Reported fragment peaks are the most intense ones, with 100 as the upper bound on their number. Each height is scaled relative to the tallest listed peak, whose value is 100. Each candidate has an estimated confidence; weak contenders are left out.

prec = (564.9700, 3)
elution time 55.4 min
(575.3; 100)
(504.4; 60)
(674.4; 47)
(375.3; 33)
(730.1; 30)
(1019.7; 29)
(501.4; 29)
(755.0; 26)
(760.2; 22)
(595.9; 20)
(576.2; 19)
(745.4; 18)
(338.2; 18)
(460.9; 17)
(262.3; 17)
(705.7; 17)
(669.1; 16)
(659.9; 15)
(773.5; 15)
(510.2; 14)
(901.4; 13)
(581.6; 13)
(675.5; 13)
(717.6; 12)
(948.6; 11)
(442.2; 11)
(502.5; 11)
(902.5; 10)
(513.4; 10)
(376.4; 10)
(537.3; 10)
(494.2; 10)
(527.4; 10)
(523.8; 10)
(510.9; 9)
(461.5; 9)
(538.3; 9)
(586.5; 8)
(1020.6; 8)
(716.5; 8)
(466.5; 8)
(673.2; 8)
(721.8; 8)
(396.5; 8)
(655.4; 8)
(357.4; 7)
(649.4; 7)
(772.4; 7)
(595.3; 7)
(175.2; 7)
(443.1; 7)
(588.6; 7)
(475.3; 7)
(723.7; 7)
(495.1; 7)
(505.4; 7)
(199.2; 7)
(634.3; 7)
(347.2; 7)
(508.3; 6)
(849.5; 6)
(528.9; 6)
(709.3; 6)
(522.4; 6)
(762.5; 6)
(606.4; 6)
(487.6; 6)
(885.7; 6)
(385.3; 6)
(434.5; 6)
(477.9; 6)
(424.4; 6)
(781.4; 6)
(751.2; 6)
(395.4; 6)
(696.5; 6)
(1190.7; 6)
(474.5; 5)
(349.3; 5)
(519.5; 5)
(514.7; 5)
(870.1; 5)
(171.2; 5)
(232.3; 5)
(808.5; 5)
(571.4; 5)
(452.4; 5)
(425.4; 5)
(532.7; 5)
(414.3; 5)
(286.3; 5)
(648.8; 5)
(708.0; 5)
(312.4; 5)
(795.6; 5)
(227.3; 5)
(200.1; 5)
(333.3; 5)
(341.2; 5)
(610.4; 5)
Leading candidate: SFNGSLKDVAVAELSR
Confidence in the match: 99%
Error: +2.3 ppm; Share of listed intensity explained: 46%; Cleavages seen: 11 of 15; Neutral mass: 1691.888 Da
Identified fragments: y1 175.2 | y2 262.3 | b3 349.3 | y3 375.3 | y3 M+1 376.4 | b10-H2O^2+ 501.4 | y4 504.4 | y4 M+1 505.4 | y5 575.3 | y5 M+1 576.2 | b12-H2O^2+ 586.5 | b6 606.4 | b13^2+ 659.9 | y13^2+ 673.2 | y6 674.4 | y6 M+1 675.5 | b14^2+ or b7-H2O 716.5 | y14^2+ 730.1 | y7 745.4 | b15^2+ 760.2 | b8 849.5 | b9 948.6 | b10 1019.7 | b10 M+1 1020.6

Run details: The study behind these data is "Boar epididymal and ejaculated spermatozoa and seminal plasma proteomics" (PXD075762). The analysed material came from Sus scrofa domesticus. The sample: strain: Pietrain; material: epididymal spermatozoa; health: mature fertile; fraction: gel band 14; extract: SDS extraction, SDS-PAGE in-gel tryptic digest. Digest: trypsin. The spectra come from LTQ Orbitrap Velos, and fragmentation was by CID. Fragment tolerance: 0.5 m/z.